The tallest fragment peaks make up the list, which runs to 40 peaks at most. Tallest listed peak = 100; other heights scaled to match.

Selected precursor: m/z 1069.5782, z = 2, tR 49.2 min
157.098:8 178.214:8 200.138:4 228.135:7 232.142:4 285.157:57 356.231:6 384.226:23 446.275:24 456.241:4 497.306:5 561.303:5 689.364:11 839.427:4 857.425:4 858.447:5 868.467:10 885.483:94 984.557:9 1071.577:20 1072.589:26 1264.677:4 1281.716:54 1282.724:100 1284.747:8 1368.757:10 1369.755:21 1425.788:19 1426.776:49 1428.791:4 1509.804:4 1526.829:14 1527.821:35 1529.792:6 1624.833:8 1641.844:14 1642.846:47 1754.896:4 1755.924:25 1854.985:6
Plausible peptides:
1. GVQVLDTGSPISVPVGADTLGR (prob. 0.99)
Mods: none
Calculated mass: 2137.1379 Da
Mass error: +1.8 ppm
Share of listed intensity explained: 59%
From protein: ATP synthase subunit beta, chloroplastic (atpB, M9PRR3)
Observed mass: 2137.142 Da
Identified fragments:
* 232.142 = y2
* 446.275 = y4
* 561.303 = y5
* 689.364 = y7
* 885.483 = y9
* 984.557 = y10
* 1071.577 = y11
* 1281.716 = y13
* 1368.757 = y14
* 1425.788 = y15
* 1526.829 = y16
* 1641.844 = y17
* 1754.896 = y18
* 157.098 = b2
* 285.157 = b3
* 384.226 = b4
* 497.306 = b5
* 857.425 = b9
* 868.467 = y9-NH3
* 1264.677 = y13-NH3
* 1509.804 = y16-NH3
* 1624.833 = y17-NH3
* 839.427 = b9-H2O
* 356.231 = a4
* 200.138 = int VQ-CO
* 228.135 = int VQ
* 1072.589 = y11 13C

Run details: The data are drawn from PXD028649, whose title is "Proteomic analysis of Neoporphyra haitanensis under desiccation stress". The biological material was derived from Pyropia haitanensis. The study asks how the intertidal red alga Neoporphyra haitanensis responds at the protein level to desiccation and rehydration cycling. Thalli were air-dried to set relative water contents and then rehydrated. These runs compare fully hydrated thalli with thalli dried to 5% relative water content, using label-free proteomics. Protein cleavage by trypsin. Run on Orbitrap Fusion Lumos, fragmented with HCD.